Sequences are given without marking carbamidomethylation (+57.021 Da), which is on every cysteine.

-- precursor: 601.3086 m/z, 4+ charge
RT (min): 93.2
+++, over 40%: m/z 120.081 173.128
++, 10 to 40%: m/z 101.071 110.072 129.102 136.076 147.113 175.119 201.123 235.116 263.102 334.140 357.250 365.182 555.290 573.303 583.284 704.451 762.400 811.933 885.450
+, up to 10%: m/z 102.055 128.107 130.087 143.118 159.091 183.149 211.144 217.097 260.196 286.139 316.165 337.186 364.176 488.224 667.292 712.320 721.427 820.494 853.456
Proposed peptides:
* TVFDAVM[Oxidation]VCSGHHIQPHLPLK (strong, 90%)
Mods: oxidation on M7 | Formula: C107H168N30O29S2 | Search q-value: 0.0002 | From protein: Dimethylaniline monooxygenase [N-oxide-forming] 2 (Fmo2, Q8K2I3) | Protein positions: 138-158 | Protein's organism: Mus musculus | Order taken from the database: T1-V2, F3-V6, C9-Q15, P16-L18
Annotation:
- y1 +K, 147.113
- y2 +L, 260.196
- y3 +P, 357.250
- y6 +PHL, 704.451
- y13^2+, 762.400
- y14^2+ +V, 811.933
- y15^2+ +M[Oxidation], 885.450
- b2 +TV, 201.123
- y1-18, 129.102
- y1-17, 130.087
- y15-64^2+, 853.456
- a2, 173.128
- internal LP-28, 183.149
- internal LP, 211.144
- internal FD, 263.102
- internal DAV, 286.139
- internal FDA, 334.140
- imm(Q), 101.071
- imm(H), 110.072
- imm(F), 120.081

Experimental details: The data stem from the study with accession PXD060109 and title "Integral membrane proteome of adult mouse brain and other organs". Derived from Mus musculus. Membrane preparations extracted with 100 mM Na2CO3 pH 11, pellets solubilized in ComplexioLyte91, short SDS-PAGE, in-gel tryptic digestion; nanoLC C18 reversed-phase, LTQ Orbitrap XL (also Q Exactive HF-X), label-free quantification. Protease used: trypsin.